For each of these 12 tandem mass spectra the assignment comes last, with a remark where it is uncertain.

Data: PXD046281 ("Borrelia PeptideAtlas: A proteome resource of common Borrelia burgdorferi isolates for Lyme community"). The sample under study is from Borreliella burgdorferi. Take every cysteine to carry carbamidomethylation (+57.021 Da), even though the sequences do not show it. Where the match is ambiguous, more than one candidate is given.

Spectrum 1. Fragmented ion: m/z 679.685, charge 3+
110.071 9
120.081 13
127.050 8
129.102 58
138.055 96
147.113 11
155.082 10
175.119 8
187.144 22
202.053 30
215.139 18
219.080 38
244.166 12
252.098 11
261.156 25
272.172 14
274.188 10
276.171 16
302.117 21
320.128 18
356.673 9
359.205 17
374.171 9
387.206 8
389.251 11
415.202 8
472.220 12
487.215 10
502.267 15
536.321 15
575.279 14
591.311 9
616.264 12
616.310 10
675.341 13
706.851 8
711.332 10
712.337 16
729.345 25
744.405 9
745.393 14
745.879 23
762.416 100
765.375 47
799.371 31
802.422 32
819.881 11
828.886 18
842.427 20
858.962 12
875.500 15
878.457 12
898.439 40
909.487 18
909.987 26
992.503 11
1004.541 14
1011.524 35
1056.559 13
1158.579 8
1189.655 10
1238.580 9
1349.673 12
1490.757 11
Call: AM[Oxidation]TILGEDGKEIPEFKNK as its M+1 isotope
Match probability: 0.99
Not ruled out: n/a
Bond coverage: 12 of 17
Annotated peaks: 762.416: y6 | 129.102: y1-H2O | 219.080: b2 | 802.422: y14^2 | 909.987: y16^2+i | 261.156: y2 | 745.879: y13^2 | 302.117: b3-H2O | 320.128: b3 | 909.487: y16^2 | 536.321: y4 | 502.267: internal-PEFK | 875.500: y7 | 745.393: y6-NH3 | 1004.541: y8 | 120.081: Imm-F | 858.962: y15^2 | 1490.757: y13 | 147.113: y1 | 389.251: y3 | 155.082: b2-CH4SO | 1189.655: y10 | 616.310: internal-PEFKN | 374.171: internal-PEF | 744.405: y6-H2O | 415.202: b4-H2O

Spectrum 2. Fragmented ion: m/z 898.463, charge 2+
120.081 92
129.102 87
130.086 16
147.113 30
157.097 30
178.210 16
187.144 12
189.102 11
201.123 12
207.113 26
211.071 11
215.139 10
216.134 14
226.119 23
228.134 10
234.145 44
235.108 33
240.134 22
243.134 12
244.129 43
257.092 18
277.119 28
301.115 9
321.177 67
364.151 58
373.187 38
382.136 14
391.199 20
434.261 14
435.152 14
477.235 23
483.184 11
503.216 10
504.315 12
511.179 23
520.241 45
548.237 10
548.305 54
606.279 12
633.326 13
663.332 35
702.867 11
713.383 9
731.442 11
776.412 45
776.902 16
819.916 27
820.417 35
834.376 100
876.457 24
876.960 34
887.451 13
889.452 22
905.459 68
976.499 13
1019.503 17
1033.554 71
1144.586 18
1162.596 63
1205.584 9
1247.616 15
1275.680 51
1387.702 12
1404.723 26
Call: [Acetyl]-ISFELEKEIDNLSSK as its M+2 isotope
Match probability: 0.99
Not ruled out: n/a
Bond coverage: 14 of 14
Annotated peaks: 120.081: Imm-F | 129.102: y1-H2O | 1033.554: y9 | 905.459: y8 | 321.177: y3 | 1162.596: y10 | 364.151: internal-SFE | 548.305: y5 | 1275.680: y11 | 776.412: y7 | 234.145: y2 | 820.417: y14^2+i | 663.332: y6 | 235.108: internal-SF | 147.113: y1 | 277.119: internal-FE | 819.916: y14^2 | 1404.723: y12 | 207.113: internal-SF-CO | 477.235: internal-SFEL | 1144.586: y10-H2O | 130.086: y1-NH3 | 216.134: y2-H2O | 434.261: y4 | 887.451: y8-H2O | 243.134: b2 | 1387.702: y12-NH3 | 201.123: internal-LS | 702.867: y12^2 | 215.139: a2 | 228.134: internal-NL

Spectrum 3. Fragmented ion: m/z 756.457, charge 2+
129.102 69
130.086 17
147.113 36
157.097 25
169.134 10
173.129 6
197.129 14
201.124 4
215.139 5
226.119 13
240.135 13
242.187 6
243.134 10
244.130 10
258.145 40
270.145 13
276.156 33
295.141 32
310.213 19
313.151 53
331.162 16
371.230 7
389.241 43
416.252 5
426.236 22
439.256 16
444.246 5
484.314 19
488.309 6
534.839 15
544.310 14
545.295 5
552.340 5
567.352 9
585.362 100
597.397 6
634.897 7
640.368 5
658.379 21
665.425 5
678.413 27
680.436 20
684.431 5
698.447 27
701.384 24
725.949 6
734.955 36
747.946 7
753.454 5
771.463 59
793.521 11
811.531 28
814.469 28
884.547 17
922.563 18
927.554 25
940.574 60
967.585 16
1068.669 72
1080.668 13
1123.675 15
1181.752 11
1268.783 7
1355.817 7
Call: [Acetyl]-ISSIKELLPVLEK as its M+1 isotope
Match probability: 0.90
Not ruled out: n/a
Bond coverage: 12 of 12
Annotated peaks: 585.362: y5 | 1068.669: y9 | 129.102: y1-H2O | 940.574: y8 | 389.241: y3 | 258.145: y2-H2O | 147.113: y1 | 276.156: y2 | 811.531: y7 | 698.447: y6 | 678.413: y12^2 | 680.436: y6-H2O | 484.314: internal-IKEL | 310.213: internal-LPV | 922.563: y8-H2O | 130.086: y1-NH3 | 439.256: internal-PVLE | 534.839: y9^2 | 197.129: internal-PV | 1181.752: y10 | 793.521: y7-H2O | 169.134: internal-PV-CO | 243.134: b2 | 567.352: y5-H2O | 1355.817: y12 | 1268.783: y11 | 371.230: y3-H2O | 634.897: y11^2 | 173.129: internal-SI-CO | 488.309: y4 | 242.187: internal-IK | 215.139: a2 | 416.252: internal-SSIK | 201.124: internal-SI

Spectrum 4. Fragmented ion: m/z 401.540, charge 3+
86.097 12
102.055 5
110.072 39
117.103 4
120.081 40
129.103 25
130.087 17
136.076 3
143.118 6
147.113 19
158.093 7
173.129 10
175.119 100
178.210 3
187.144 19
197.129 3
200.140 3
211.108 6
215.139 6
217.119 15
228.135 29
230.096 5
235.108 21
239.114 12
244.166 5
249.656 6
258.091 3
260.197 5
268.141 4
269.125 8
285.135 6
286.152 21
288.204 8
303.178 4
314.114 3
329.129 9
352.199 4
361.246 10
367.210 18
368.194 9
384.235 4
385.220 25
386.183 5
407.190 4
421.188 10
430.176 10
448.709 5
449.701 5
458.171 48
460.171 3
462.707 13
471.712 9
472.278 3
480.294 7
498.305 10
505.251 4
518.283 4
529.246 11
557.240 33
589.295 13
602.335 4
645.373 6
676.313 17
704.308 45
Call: none found

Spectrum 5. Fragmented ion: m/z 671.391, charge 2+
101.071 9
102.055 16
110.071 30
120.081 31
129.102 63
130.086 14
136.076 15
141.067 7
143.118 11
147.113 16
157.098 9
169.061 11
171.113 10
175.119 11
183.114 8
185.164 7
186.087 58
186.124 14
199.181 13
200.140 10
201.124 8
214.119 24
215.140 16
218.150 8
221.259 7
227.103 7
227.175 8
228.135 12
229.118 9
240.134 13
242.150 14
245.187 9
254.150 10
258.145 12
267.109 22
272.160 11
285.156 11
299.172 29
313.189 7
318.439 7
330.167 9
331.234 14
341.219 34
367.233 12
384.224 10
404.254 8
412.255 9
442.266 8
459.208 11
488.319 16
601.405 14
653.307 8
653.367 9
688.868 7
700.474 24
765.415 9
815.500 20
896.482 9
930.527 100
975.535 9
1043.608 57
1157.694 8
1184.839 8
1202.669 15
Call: [Acetyl]-KQIDEQALVKK
Match probability: 0.98
Not ruled out: n/a
Bond coverage: 5 of 10
Annotated peaks: 930.527: y8 | 129.102: y1-H2O | 1043.608: y9 | 299.172: b2 | 815.500: y7 | 102.055: Imm-E | 147.113: y1 | 130.086: y1-NH3 | 143.118: a1 | 171.113: b1 | 101.071: Imm-Q | 412.255: b3 | 313.189: internal-QAL

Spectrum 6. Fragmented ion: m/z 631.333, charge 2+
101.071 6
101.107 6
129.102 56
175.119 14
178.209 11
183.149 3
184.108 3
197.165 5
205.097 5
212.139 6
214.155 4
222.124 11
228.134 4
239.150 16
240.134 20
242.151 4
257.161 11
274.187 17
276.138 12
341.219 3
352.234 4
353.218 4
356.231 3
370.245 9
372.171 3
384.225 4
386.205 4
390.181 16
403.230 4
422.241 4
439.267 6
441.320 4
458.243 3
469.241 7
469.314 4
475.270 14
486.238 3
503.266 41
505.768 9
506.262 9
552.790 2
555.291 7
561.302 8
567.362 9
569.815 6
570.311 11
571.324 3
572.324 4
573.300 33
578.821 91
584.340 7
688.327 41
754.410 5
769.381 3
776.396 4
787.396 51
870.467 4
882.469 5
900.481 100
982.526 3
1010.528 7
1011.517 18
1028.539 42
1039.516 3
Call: no confident match

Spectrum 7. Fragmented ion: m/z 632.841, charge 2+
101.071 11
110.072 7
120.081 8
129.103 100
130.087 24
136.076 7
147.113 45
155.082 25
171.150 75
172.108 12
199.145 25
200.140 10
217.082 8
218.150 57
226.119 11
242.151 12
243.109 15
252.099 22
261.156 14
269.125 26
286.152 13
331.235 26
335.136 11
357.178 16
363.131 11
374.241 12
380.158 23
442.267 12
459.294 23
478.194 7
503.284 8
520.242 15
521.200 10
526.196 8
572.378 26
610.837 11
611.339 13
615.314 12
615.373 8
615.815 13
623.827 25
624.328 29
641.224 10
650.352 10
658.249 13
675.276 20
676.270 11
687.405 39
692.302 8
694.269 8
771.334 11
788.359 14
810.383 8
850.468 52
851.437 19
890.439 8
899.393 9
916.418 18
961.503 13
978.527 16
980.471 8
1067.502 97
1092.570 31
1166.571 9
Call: no reliable match

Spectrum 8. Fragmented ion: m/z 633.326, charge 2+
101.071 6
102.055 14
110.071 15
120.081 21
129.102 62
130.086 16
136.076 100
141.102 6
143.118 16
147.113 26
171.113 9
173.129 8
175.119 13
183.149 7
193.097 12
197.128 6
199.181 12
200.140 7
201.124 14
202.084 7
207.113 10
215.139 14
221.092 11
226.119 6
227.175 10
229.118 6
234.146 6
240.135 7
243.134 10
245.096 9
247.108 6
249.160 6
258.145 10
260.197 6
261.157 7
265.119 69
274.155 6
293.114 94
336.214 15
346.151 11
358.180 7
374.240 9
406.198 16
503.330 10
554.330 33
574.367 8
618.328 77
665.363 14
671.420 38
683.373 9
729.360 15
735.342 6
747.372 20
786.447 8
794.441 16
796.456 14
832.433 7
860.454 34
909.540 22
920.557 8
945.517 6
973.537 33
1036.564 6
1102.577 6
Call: YEILEPM[Oxidation]LNK
Match probability: 0.99
Not ruled out: n/a
Bond coverage: 8 of 9
Annotated peaks: 136.076: Imm-Y | 293.114: b2 | 618.328: y5 | 265.119: a2 | 129.102: y1-H2O | 860.454: y7 | 554.330: y5-CH4SO | 973.537: y8 | 147.113: y1 | 909.540: y8-CH4SO | 747.372: y6 | 406.198: b3 | 130.086: y1-NH3 | 729.360: y6-H2O | 102.055: Imm-E | 215.139: internal-EI-CO | 796.456: y7-CH4SO | 199.181: internal-IL-CO | 227.175: internal-IL | 243.134: internal-EI | 683.373: y6-CH4SO | 245.096: internal-PM[Oxidation] | 374.240: y3 | 261.157: y2 | 358.180: internal-PM[Oxidation]L | 1102.577: y9

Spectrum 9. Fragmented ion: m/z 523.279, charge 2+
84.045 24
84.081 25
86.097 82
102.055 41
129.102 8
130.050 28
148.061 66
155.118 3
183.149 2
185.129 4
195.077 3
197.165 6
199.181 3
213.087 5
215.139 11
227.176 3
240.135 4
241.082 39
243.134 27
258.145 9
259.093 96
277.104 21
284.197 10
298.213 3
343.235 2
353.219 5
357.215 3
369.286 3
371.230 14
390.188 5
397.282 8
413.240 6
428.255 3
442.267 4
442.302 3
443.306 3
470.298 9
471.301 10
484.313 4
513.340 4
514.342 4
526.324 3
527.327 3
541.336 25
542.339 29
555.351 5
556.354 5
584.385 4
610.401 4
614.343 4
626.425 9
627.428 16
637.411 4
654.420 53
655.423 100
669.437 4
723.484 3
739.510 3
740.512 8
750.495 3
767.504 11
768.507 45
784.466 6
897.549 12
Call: [Acetyl]-SKIGIKNDE
Match probability: 0.99
Not ruled out: n/a
Bond coverage: 7 of 8
Annotated peaks: 86.097: Imm-L/I | 148.061: y1 | 102.055: a1 | 130.050: b1 | 84.081: Imm-K-NH3 | 541.336: b5 | 84.045: Imm-E-H2O | 371.230: b3 | 284.197: internal-IGI | 258.145: b2 | 353.219: b3-H2O | 669.437: b6 | 240.135: b2-H2O | 513.340: a5 | 428.255: b4 | 343.235: a3

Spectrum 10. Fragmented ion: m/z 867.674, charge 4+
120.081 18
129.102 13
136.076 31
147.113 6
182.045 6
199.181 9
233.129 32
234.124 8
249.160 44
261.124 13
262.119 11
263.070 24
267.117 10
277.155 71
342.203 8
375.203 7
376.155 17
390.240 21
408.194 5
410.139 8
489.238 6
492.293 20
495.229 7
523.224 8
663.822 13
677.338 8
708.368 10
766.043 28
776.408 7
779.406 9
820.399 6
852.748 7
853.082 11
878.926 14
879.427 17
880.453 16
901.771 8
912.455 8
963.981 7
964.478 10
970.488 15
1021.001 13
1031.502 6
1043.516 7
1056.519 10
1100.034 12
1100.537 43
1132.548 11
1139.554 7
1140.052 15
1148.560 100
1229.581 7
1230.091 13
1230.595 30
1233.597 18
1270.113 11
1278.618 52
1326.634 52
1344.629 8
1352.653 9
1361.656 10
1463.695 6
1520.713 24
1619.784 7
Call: LYILDM[Oxidation]FPYPSANGLHVGHPEGYTATDIFGR
Match probability: 0.99
Not ruled out: n/a
Bond coverage: 22 of 30
Annotated peaks: 1148.560: y22^2 | 277.155: b2 | 1326.634: y12 | 1278.618: y24^2 | 249.160: a2 | 1100.537: y10 | 233.129: internal-PY-CO | 136.076: Imm-Y | 1230.595: y23^2+i | 766.043: y22^3 | 263.070: internal-DM[Oxidation] | 1520.713: y14 | 390.240: b3 | 492.293: y4 | 120.081: Imm-F | 879.427: y16^2+i | 376.155: internal-LDM[Oxidation] | 880.453: y8 | 1140.052: y22-NH3^2 | 878.926: y16^2 | 663.822: y12^2 | 1021.001: y19^2 | 1230.091: y23^2 | 261.124: internal-PY | 1100.034: y21^2 | 1270.113: y24-NH3^2 | 853.082: y24^3+i | 964.478: y18^2+i | 1056.519: y20^2 | 708.368: y6 | 779.406: y7 | 901.771: y25^3 | 912.455: b7 | 342.203: internal-ILD | 410.139: internal-DM[Oxidation]F | 523.224: internal-LDM[Oxidation]F | 1619.784: y15 | 963.981: y18^2 | 1229.581: y11 | 1139.554: y22-H2O^2 | 1043.516: y9 | 852.748: y24^3 | 820.399: y23^3 | 1463.695: y13 | 489.238: internal-ILDM[Oxidation] | 408.194: internal-FPY

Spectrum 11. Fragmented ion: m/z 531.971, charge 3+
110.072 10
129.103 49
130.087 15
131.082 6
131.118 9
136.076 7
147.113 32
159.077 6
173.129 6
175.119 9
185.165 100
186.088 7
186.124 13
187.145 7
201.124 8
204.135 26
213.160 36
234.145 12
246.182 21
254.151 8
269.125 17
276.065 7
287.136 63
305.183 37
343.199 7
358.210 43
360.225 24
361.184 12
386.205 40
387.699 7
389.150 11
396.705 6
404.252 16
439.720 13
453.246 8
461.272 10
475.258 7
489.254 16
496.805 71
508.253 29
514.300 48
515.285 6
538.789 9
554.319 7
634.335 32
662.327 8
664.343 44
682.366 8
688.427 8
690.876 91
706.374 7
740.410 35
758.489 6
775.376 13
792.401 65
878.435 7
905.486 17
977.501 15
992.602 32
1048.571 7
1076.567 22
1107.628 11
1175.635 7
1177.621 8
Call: IVLCDPHRVVVTGK as its M+1 isotope
Match probability: 0.99
Not ruled out: n/a
Bond coverage: 10 of 13
Annotated peaks: 185.165: a2 | 690.876: y12^2 | 496.805: y9^2 | 129.103: y1-H2O | 305.183: y3 | 213.160: b2 | 740.410: y13^2 | 992.602: y9 | 147.113: y1 | 634.335: y11^2 | 204.135: y2 | 404.252: y4 | 130.087: y1-NH3 | 186.124: y2-H2O | 1107.628: y10 | 389.150: internal-LCD | 110.072: Imm-H | 682.366: y12-NH3^2 | 201.124: internal-VT | 688.427: internal-PHRVVV | 276.065: internal-CD | 554.319: y10^2 | 159.077: internal-TG | 758.489: y7 | 131.082: internal-TG-CO | 173.129: internal-VT-CO

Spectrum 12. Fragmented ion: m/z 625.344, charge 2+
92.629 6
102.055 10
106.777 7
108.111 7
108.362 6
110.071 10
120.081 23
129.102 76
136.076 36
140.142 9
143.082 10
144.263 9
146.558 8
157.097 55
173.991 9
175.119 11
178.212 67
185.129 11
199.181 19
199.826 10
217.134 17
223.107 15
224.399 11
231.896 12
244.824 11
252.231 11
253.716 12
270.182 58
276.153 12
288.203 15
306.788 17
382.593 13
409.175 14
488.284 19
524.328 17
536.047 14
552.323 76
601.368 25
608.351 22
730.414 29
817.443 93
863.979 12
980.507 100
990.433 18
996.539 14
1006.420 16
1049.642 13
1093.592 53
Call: [Acetyl]-ILYSEIAELR as its M+1 isotope
Match probability: 0.99
Not ruled out: n/a
Bond coverage: 8 of 9
Annotated peaks: 980.507: y8 | 817.443: y7 | 1093.592: y9 | 136.076: Imm-Y | 730.414: y6 | 601.368: y5 | 488.284: y4 | 288.203: y2 | 175.119: y1 | 102.055: Imm-E